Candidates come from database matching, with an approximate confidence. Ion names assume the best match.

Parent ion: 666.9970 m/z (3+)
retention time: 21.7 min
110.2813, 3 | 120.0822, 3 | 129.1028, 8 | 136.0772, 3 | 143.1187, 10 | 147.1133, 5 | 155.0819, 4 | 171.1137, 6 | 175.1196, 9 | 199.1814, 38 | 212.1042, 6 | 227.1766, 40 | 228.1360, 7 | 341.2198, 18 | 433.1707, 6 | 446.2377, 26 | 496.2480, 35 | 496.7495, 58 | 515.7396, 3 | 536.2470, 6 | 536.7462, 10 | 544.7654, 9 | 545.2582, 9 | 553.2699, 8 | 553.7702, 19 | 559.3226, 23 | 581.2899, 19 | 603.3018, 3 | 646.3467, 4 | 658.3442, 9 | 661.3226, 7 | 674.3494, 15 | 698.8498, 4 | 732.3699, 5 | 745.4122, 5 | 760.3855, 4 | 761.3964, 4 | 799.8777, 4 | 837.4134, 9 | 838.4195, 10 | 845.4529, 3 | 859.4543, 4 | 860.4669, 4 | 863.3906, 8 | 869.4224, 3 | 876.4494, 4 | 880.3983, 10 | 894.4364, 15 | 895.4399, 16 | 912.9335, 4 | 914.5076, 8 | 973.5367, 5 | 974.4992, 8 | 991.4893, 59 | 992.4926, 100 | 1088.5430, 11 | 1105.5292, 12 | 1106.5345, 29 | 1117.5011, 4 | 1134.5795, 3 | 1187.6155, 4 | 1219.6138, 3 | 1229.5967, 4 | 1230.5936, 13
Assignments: {"immonium F": 120.0822, "immonium Y": 136.0772, "y1": 175.1196, "b5": 603.3018, "y5-NH3": 646.3467, "precursor-NH3 3+": 661.3226, "y11 2+": 698.8498, "y6-NH3": 745.4122, "y13 2+": 799.8777, "b7-NH3": 863.3906, "y14-NH3 2+": 869.4224, "y7-NH3": 876.4494, "b7": 880.3983, "b15 2+": 912.9335}
Shortlist:
- MLRSDYNPEMVANFRR (0.90)
Precursor error: +6.4 ppm; Matched intensity: 9%; Backbone bonds with an ion: 4 of 15; Order not fixed by the main ion series: M1-R3, S4-D5, Y6-N7, P8-R15
Probable co-eluting peptide: ILNPGYDLPSSR (2+), giving b2 227.1766, b3 341.2198, y4 446.2377, y5 559.3226, y6 674.3494, y7 837.4134, y8 894.4364, y9 991.4893, y10 1105.5292

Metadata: Species of origin: Acididesulfobacillus acetoxydans. The digesting enzyme was trypsin. The instrument in this experiment was Orbitrap Exploris 480; ions were fragmented by HCD.